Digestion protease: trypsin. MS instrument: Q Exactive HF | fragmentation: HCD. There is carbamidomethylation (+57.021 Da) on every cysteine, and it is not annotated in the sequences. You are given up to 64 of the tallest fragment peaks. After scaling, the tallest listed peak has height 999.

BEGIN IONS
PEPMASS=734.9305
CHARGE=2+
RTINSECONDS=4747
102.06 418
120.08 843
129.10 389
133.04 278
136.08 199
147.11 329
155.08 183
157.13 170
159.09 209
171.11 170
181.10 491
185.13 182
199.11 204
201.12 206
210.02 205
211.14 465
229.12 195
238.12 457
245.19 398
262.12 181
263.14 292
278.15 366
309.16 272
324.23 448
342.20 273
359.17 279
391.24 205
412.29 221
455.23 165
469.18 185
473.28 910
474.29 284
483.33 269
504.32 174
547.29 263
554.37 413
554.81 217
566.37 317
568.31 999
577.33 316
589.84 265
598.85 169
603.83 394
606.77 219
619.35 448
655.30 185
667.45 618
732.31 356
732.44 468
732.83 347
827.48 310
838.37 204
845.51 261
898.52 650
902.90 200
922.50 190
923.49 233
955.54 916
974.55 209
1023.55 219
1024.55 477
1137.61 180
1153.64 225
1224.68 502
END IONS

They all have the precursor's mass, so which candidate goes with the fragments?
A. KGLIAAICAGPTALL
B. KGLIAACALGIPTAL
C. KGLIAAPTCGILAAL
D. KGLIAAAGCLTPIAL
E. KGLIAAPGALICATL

A (KGLIAAICAGPTALL). The number of matched b and y ions is 11 for A, 5 for B, 3 for C, 6 for D and 3 for E.

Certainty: 0.99
Interpreted peaks: 568.31 b12-H2O 2+, 955.54 b10, 898.52 b9, 667.45 b7, 1224.68 b13, 554.37 b6, 245.19 y2, 603.83 b13-H2O 2+, 577.33 b12 2+, 827.48 b8, 133.04 imm C(cam), 483.33 b5, 1153.64 b12, 412.29 b4